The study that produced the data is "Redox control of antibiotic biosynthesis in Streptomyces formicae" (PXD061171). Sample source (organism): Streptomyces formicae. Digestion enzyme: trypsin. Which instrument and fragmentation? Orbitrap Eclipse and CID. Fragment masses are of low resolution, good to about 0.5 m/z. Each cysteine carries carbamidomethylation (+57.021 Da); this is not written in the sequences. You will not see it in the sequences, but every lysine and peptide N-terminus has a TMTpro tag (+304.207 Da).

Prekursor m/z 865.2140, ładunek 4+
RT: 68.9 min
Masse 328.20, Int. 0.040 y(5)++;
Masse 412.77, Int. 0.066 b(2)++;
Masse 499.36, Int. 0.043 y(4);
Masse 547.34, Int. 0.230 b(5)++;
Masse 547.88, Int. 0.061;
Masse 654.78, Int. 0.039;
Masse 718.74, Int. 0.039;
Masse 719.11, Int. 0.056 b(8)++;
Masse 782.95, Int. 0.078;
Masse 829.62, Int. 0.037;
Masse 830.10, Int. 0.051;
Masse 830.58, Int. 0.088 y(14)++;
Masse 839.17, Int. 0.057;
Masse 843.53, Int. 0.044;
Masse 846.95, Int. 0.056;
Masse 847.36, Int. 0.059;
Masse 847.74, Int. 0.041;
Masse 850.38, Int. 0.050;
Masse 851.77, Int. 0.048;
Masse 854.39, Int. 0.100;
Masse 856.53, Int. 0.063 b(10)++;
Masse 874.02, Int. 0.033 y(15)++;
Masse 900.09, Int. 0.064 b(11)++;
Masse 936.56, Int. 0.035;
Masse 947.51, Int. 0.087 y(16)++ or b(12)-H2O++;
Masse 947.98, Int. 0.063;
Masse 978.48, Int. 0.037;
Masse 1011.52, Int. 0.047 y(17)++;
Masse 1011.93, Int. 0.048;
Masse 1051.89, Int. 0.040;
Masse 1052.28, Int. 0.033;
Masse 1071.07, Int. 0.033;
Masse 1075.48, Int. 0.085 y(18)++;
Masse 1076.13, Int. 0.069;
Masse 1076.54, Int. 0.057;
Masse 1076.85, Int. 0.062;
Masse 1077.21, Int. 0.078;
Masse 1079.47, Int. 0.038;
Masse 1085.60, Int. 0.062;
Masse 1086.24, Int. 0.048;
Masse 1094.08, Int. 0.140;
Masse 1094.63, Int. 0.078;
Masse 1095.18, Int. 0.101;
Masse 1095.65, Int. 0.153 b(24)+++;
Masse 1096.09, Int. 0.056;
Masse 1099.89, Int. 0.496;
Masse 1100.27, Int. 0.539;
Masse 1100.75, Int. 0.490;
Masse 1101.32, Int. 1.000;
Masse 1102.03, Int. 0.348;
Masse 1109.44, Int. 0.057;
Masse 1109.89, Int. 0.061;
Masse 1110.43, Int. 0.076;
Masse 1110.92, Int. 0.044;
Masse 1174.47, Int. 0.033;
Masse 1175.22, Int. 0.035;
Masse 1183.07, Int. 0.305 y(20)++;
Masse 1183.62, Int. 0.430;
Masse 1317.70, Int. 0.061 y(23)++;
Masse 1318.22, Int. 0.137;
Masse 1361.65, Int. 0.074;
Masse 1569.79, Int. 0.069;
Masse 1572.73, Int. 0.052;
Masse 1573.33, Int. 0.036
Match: KSPGDSQQQFSLTTTFTPNERPNLR, probability 0.99
Molecular formula: C138[13C]14H243N39[15N]4O48
Precursor mass error: +0.6 ppm
Matched intensity: 20%
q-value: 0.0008
Source protein: UPF0182 protein KY5_5326 (KY5_5326, A0A291QFT9)
Protein positions: 743-767
Taxon: Streptomyces formicae
Order not shown by the fragments: K1-S2, P3-D5, S6-Q7, Q9-F10, L12-E20, P22-L24